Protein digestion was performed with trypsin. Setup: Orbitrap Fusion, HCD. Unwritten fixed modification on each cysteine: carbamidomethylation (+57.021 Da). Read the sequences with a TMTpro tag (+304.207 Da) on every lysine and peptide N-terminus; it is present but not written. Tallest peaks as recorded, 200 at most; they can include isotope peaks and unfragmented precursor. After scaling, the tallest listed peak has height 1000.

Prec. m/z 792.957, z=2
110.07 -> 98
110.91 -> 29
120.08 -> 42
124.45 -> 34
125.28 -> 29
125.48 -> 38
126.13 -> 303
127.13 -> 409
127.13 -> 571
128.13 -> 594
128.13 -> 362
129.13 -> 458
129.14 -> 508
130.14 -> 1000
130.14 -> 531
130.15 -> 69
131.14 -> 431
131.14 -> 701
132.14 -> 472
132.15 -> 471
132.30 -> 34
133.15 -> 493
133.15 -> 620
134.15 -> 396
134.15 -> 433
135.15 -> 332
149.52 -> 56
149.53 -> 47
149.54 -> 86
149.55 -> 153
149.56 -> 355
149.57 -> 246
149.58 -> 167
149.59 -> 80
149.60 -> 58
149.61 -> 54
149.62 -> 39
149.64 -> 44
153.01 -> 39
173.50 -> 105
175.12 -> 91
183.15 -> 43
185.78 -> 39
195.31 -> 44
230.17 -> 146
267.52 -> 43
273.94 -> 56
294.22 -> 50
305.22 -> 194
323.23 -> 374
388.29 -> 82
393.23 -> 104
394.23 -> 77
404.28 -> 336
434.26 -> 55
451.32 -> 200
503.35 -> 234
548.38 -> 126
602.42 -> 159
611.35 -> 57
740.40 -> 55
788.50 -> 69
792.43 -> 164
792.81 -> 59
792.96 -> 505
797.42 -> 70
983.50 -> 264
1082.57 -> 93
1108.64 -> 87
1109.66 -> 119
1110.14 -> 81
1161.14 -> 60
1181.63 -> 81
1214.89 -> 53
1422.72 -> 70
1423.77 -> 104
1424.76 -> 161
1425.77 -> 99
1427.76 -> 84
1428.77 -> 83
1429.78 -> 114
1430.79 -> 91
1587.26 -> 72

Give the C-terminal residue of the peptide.
K, that is, lysine.

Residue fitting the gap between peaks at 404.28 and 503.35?
A difference of 99.07 is observed; it matches valine (V), residue mass 99.07.

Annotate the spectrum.
451.32 y(1), 611.35 y(2), 740.40 y(3), 797.42 y(4), 983.50 y(5), 1082.57 y(6), 1181.63 y(7), 404.28 b(1), 503.35 b(2), 602.42 b(3), 788.50 b(4), 792.96 precursor^2, 305.22 whole tag, 126.13 reporter, 127.13 reporter, 127.13 reporter, 128.13 reporter, 128.13 reporter, 129.13 reporter, 129.14 reporter, 130.14 reporter, 130.14 reporter, 130.15 reporter, 131.14 reporter, 131.14 reporter, 132.14 reporter, 132.15 reporter, 133.15 reporter, 133.15 reporter, 134.15 reporter, 134.15 reporter, 135.15 reporter

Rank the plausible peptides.
VVVWGECK
Confidence: 99%

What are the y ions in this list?
y1, y2, y3, y4, y5, y6 and y7.

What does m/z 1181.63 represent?
The ion y(7) accounts for m/z 1181.63: the last 7 residues (VVWGECK), charge 1+.

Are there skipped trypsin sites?
No missed sites.